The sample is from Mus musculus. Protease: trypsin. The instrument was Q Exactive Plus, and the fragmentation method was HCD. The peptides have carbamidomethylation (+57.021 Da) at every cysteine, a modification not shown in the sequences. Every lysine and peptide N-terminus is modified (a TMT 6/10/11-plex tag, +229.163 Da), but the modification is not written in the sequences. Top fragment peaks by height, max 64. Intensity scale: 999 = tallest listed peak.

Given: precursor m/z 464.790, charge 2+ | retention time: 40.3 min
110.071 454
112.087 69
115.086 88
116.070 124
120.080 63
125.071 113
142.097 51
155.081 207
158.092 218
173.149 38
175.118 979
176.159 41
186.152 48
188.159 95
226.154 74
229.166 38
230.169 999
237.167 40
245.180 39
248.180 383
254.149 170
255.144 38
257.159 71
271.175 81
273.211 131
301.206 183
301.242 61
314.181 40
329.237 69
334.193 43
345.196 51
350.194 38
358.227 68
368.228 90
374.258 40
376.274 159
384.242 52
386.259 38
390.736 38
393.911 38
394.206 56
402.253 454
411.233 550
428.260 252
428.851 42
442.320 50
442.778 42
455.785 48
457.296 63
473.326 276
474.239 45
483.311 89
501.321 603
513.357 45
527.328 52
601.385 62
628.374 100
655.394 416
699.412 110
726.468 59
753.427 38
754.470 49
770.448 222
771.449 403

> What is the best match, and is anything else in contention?
ATVPGVR - 0.99

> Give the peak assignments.
imm(R-NH3) at 112.087; int(PG) at 155.081; y1-NH3 at 158.092; y1 at 175.118; tag ion at 230.169; int(VPG) at 254.149; y2-NH3 at 257.159; a1 at 273.211; b1 at 301.206; y3-NH3 at 314.181; a2 at 374.258; b2-H2O at 384.242; b2 at 402.253; y4-NH3 at 411.233; y4 at 428.260; prec-H2O²⁺ at 455.785; a3 at 473.326; b3-H2O at 483.311; b3 at 501.321; y5 at 527.328; y6 at 628.374; b5 at 655.394; a6 at 726.468; b6 at 754.470

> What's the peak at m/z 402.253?
The peak at m/z 402.253 is the ion b2, which here means the first 2 residues (AT), charge 1+.